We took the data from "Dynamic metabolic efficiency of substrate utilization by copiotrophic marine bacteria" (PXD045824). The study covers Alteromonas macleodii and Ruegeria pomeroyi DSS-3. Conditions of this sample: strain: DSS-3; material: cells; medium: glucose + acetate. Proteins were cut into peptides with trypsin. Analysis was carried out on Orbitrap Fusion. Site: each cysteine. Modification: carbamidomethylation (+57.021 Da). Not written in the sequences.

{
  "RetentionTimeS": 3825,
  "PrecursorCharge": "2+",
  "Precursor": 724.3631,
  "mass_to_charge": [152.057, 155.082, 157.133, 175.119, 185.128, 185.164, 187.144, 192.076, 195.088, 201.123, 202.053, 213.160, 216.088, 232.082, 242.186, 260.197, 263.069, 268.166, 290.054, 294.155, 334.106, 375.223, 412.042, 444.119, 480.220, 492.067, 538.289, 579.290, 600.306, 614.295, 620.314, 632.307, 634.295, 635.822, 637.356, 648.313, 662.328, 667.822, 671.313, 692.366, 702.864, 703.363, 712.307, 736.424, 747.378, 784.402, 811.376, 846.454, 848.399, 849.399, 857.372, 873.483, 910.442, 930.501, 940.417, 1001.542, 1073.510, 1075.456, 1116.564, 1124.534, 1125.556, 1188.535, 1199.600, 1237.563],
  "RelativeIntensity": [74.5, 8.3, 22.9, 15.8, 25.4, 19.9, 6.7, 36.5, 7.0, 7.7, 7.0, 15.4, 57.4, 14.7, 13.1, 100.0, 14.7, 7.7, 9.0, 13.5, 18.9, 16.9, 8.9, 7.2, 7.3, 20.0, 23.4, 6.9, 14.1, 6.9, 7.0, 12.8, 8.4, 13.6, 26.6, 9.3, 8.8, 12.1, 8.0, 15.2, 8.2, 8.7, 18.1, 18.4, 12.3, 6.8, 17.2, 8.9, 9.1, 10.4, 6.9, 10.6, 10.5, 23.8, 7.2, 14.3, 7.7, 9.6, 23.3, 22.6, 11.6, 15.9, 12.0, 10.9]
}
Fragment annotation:
157.13  a2
185.13  b2
242.19  y2-H2O
260.20  y2
268.17  b3-CH4SO
294.16  int(GHV)
334.11  int(AM[Oxidation]D)
375.22  y3
538.29  y4
600.31  y11-CH4SO²⁺
632.31  y11²⁺
635.82  y12-CH4SO²⁺
637.36  y5
648.31  b7-CH4SO
667.82  y12²⁺
692.37  precursor-CH4SO²⁺
712.31  b7
736.42  y6
747.38  b8-CH4SO
811.38  b8
873.48  y7
910.44  b9
930.50  y8
1001.54  y9
1073.51  b10
1116.56  y10
1124.53  b11-CH4SO
1188.54  b11
1199.60  y11-CH4SO
Possible identities:
#1 IAM[Oxidation]DAGHVVYDLK	99%
PTMs: oxidation on M3
Formula: C64H102N16O20S
Theoretical neutral mass: 1446.7177 Da
Mass error: -4.2 ppm
Bonds covered: 11 of 12
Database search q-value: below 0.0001
Protein's organism: Ruegeria pomeroyi
Residues whose order the peaks leave open: L12-K13